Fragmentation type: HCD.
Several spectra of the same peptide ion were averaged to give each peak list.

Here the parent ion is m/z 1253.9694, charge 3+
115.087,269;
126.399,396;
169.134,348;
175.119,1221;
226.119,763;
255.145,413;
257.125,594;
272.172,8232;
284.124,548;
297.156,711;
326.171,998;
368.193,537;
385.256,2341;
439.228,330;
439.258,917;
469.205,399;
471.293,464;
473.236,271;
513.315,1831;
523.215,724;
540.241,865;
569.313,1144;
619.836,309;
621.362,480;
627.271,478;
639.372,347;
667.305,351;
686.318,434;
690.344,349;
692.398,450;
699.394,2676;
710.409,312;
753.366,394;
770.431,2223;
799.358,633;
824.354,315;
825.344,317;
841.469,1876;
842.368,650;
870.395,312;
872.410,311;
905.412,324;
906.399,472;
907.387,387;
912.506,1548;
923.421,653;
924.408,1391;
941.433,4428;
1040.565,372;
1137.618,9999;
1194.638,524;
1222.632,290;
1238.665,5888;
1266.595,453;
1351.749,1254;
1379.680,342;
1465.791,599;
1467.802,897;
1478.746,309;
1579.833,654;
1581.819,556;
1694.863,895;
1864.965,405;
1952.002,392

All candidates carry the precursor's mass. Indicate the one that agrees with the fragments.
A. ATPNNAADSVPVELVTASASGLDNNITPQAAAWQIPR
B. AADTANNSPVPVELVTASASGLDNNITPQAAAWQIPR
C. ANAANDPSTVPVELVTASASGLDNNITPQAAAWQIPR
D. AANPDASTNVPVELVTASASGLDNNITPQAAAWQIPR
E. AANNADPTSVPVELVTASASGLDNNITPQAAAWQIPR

Option D. Matching b and y ions: 24 for A, 24 for B, 25 for C, 27 for D and 25 for E.

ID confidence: very high, 99%
Assignments: 175.119 (y1), 272.172 (y2), 385.256 (y3), 513.315 (y4), 699.394 (y5), 770.431 (y6), 841.469 (y7), 912.506 (y8), 1040.565 (y9), 1137.618 (y10), 569.313 (y10^2), 1238.665 (y11), 619.836 (y11^2), 1351.749 (y12), 1465.791 (y13), 1694.863 (y15), 1864.965 (y17), 1952.002 (y18), 257.125 (b3), 469.205 (b5), 540.241 (b6), 627.271 (b7), 842.368 (b9), 941.433 (b10), 1266.595 (b13), 1379.680 (b14), 1478.746 (b15), 255.145 (y2-NH3), 523.215 (b6-NH3), 824.354 (b9-H2O), 825.344 (b9-NH3), 923.421 (b10-H2O), 924.408 (b10-NH3), 115.087 (a2), 226.119 (int(PQ)), 284.124 (int(PDA)), 297.156 (int(PQA)), 326.171 (int(PVE)), 368.193 (int(PQAA)), 439.228 (int(PQAAA)), 439.258 (int(PVEL)), 639.372 (int(PVELVT))